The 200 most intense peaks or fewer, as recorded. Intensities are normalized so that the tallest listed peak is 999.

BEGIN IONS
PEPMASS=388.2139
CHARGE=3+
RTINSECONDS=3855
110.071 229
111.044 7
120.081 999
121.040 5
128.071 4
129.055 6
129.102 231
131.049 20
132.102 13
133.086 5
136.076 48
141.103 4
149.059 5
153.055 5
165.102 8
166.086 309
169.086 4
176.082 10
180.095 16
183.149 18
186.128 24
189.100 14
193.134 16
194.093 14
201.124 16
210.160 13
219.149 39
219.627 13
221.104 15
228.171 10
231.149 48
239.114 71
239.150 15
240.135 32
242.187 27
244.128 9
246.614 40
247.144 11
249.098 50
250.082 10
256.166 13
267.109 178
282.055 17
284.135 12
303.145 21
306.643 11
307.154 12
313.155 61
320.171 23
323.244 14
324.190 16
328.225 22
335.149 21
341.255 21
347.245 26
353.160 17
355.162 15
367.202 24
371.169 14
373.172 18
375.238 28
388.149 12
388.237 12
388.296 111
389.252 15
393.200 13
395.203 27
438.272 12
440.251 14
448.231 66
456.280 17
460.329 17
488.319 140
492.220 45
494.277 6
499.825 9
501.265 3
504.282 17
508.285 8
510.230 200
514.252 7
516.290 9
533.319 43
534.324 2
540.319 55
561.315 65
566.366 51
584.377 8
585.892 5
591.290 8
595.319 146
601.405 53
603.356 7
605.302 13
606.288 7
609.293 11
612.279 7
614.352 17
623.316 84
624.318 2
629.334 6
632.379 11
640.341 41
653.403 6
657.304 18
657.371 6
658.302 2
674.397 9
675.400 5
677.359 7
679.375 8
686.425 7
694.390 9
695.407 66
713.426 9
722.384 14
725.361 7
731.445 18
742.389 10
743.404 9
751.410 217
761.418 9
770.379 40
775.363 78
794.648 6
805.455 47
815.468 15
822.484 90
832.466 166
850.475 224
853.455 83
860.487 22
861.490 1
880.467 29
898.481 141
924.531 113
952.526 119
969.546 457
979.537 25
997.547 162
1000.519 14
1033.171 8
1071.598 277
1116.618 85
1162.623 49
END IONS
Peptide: HEKDIKVFF
Conf.: secure, 99%
Mods: none
Precursor mass error: +1.4 ppm
Share of listed intensity explained: 60%
Bond coverage: 7 of 8
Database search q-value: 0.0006
From protein: Procollagen-lysine,2-oxoglutarate 5-dioxygenase 2 (PLOD2, O00469)
Order taken from the database: H1-E2
Assignments: 120.081: Imm-F; 969.546: a8; 166.086: y1; 110.071: Imm-H; 850.475: b7; 751.410: b6; 510.230: b4; 267.109: b2; 832.466: b7-18; 997.547: b8; 595.319: a5; 488.319: internal IKVF; 822.484: a7; 623.316: b5; 239.114: a2; 313.155: y2; 540.319: y4; 249.098: b2-18; 1162.623: precursor; 492.220: b4-18; 246.614: b4-18(2+); 219.149: internal VF-28; 375.238: internal KVF; 395.203: b3; 242.187: internal IK; 979.537: b8-18; 341.255: internal IKV; 373.172: internal EKD; 504.282: y8-18(2+); 456.280: internal DIKV; 355.162: internal EKD-18; 189.100: b3-18(2+); 440.251: y7-17(2+); 605.302: b5-18; 247.144: internal VF; 228.171: internal KV; 244.128: internal KD; 606.288: b5-17; 653.403: y5; 624.318: b5 13C

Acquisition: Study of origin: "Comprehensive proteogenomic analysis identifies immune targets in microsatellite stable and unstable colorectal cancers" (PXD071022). Biological source: Homo sapiens. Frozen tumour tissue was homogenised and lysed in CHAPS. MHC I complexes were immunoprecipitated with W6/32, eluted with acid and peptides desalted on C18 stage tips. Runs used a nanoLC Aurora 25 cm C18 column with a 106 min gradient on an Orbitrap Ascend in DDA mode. Sample details: material: primary tumor tissue (large intestine); clinical group: colorectal adenocarcinoma; extract: HLA class I peptides (W6/32 immunoprecipitation). The peptides were measured without protease digestion. Data acquired on Orbitrap Ascend.